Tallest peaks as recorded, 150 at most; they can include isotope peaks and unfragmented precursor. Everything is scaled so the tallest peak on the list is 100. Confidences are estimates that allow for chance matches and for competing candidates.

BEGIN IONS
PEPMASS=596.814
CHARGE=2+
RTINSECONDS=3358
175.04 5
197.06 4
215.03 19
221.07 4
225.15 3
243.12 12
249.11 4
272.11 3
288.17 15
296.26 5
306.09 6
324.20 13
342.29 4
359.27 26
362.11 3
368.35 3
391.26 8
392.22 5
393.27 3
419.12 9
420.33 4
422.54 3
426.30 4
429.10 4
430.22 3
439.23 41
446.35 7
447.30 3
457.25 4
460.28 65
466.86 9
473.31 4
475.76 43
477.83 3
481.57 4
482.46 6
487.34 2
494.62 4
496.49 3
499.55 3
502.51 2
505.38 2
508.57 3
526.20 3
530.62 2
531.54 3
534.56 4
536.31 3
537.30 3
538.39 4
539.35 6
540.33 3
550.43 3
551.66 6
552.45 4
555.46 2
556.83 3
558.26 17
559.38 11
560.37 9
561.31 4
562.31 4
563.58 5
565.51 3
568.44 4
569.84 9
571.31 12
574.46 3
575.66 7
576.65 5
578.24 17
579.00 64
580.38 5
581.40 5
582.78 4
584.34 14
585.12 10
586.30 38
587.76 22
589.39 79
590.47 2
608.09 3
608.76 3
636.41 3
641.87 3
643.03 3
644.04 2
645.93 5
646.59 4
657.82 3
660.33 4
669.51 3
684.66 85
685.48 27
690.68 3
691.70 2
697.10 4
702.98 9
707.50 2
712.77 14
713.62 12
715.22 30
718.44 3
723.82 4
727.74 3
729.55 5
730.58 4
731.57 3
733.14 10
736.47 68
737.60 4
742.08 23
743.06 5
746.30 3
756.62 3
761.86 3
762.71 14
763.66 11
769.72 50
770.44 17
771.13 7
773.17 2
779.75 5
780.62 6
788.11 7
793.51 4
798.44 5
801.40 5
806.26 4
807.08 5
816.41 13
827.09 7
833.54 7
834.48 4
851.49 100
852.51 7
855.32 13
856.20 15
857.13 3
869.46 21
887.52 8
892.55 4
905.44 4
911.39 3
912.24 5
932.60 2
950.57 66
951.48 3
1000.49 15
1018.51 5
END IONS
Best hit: EIVDFETALR (high)
Mods: none
Elemental formula: C53H85N13O18
Calculated monoisotopic mass: 1191.6136 Da
Explained intensity: 41%
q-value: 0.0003
Precursor neutral mass: 1191.613 Da
Residues the ladder does not order: E1-I2
Explained peaks: 225.15 [b2-H2O]; 243.12 [b2]; 288.17 [y2]; 324.20 [b3-H2O]; 359.27 [y3]; 439.23 [b4-H2O]; 457.25 [b4]; 460.28 [y4]; 475.76 [y8++]; 586.30 [b5-H2O]; 587.76 [prec-H2O++]; 589.39 [y5]; 590.47 [y5 isotope]; 718.44 [y6-H2O]; 736.47 [y6]; 737.60 [y6 isotope]; 816.41 [b7-H2O]; 851.49 [y7]; 852.51 [y7 isotope]; 887.52 [b8-H2O]; 905.44 [b8]; 950.57 [y8]; 951.48 [y8 isotope]; 1000.49 [b9-H2O]; 1018.51 [b9]

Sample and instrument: The sample: run type: fraction series; organism: Methanosaeta and Candidatus Velamenicoccus archaeovorus (enrichment culture); material: cells; medium: methanogenic medium with limonene as carbon source; fraction: gel slice 02. Digestion enzyme: trypsin. Spectra from LTQ Orbitrap Velos, fragmentation method CID. The fragment scans are low resolution (about ±0.5 m/z).